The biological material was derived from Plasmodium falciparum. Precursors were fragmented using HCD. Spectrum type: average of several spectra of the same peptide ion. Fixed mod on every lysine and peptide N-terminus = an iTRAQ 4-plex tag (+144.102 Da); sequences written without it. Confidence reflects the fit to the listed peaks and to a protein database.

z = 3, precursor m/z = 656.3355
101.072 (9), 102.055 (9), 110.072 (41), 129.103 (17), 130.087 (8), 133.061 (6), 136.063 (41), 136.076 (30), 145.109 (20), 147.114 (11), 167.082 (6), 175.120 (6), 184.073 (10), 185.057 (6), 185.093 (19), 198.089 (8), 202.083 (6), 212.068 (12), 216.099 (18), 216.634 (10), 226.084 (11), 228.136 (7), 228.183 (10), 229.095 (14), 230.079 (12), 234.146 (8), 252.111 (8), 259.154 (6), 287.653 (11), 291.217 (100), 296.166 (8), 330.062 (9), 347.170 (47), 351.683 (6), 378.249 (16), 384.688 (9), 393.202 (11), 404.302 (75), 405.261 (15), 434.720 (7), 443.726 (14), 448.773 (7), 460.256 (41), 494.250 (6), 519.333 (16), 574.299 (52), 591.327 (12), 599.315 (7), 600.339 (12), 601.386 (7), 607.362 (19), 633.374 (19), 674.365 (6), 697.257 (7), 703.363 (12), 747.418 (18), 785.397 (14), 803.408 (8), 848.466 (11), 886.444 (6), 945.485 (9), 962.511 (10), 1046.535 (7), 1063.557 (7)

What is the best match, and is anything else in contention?
SDINQTTTNTNNDLK, 0.99

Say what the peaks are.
{"291.22": "y1", "404.30": "y2", "519.33": "y3", "633.37": "y4", "747.42": "y5", "848.47": "y6", "962.51": "y7", "1063.56": "y8", "347.17": "b2", "460.26": "b3", "574.30": "b4", "803.41": "b6", "945.49": "y7-NH3", "1046.54": "y8-NH3", "785.40": "b6-H2O", "886.44": "b7-H2O", "198.09": "internal-TN-H2O", "202.08": "internal-ND-CO", "216.10": "internal-TN", "228.14": "internal-IN", "229.10": "internal-NN", "230.08": "internal-ND", "101.07": "Q immonium", "145.11": "intact tag"}